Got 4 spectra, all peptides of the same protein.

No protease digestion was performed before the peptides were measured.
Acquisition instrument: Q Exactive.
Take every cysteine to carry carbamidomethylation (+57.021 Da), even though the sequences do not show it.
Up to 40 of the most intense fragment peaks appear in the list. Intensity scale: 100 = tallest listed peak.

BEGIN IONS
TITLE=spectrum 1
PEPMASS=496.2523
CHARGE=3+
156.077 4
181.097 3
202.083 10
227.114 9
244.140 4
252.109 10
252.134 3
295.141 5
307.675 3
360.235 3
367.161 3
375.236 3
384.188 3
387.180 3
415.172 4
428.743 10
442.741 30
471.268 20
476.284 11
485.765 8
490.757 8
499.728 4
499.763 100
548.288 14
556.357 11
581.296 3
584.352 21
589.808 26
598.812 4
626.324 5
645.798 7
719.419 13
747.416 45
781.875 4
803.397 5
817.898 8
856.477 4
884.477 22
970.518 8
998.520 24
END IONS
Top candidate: SRVQIYHNPTANS, probability 99%
Assignments:
y2-H2O 202.08
b2-NH3 227.11
b2 244.14
internal HN 252.11
internal NPTA 384.19
internal YHN 415.17
b7²⁺ 442.74
b4 471.27
b8-H2O²⁺ 490.76
b8²⁺ 499.76
b9²⁺ 548.29
a5 556.36
b5 584.35
b10-H2O²⁺ 589.81
b10²⁺ 598.81
a6 719.42
b6 747.42
a7 856.48
b7 884.48
a8 970.52
b8 998.52

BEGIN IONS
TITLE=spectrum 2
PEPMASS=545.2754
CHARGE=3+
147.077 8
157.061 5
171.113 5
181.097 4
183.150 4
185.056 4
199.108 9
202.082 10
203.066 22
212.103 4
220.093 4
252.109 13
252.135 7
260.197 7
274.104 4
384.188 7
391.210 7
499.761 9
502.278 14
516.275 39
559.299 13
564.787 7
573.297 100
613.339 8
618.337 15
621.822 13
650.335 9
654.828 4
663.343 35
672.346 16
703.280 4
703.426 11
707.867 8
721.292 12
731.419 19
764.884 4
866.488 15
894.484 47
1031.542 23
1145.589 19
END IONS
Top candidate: FSRVQIYHNPTANS, probability 99%
Assignments:
internal PT-CO 171.11
internal PT-H2O 181.10
internal PT 199.11
y2-H2O 202.08
y2-NH3 203.07
internal NP 212.10
y2 220.09
internal HN 252.11
y3-NH3 274.10
internal NPTA 384.19
b3 391.21
b8²⁺ 516.28
b9-NH3²⁺ 564.79
b9²⁺ 573.30
b5 618.34
b10²⁺ 621.82
b11-H2O²⁺ 663.34
b11²⁺ 672.35
a6 703.43
b12²⁺ 707.87
b6 731.42
b13²⁺ 764.88
a7 866.49
b7 894.48
b8 1031.54
b9 1145.59

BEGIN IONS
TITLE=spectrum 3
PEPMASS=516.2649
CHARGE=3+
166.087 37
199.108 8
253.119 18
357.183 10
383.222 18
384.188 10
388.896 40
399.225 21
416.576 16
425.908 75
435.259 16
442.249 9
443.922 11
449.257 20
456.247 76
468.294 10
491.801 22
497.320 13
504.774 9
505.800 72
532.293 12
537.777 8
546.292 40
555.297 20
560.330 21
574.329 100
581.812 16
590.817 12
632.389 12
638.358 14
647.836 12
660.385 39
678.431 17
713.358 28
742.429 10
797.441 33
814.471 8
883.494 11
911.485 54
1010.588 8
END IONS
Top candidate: RVQIYHNPTANSF, probability 99%
Assignments:
y1 166.09
internal PT 199.11
y2 253.12
internal NPTA 384.19
b6²⁺ 399.23
b7²⁺ 456.25
b4 497.32
b8²⁺ 504.77
b9-H2O²⁺ 546.29
b9²⁺ 555.30
b10-H2O²⁺ 581.81
b10²⁺ 590.82
a5 632.39
b11²⁺ 647.84
b5 660.39
b6 797.44
a7 883.49
b7 911.49

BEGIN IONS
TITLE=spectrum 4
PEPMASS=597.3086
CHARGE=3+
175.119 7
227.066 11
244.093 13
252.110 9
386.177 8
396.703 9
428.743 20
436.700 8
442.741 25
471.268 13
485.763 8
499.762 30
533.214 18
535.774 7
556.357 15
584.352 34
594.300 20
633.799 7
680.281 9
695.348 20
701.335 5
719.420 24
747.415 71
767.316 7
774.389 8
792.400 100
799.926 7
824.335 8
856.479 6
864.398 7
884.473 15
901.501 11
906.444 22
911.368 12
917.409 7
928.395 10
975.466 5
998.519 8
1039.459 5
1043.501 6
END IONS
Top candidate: SRVQIYHNPTANSFR, probability 99%
Assignments:
y1 175.12
internal HN 252.11
y7²⁺ 396.70
b7²⁺ 442.74
b4 471.27
b8²⁺ 499.76
a5 556.36
b5 584.35
y5 594.30
y6 695.35
a6 719.42
b6 747.42
y7-H2O 774.39
y7 792.40
a7 856.48
b7 884.47
y8 906.44
b8 998.52
y9 1043.50

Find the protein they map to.
Vasodilator-stimulated phosphoprotein (Vasp, P70460, Mus musculus).

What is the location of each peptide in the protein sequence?
FSRVQIYHNPTANS (33-46), SRVQIYHNPTANS (34-46), SRVQIYHNPTANSFR (34-48), RVQIYHNPTANSF (35-47).

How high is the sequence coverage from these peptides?
16 of 375 residues covered (4%).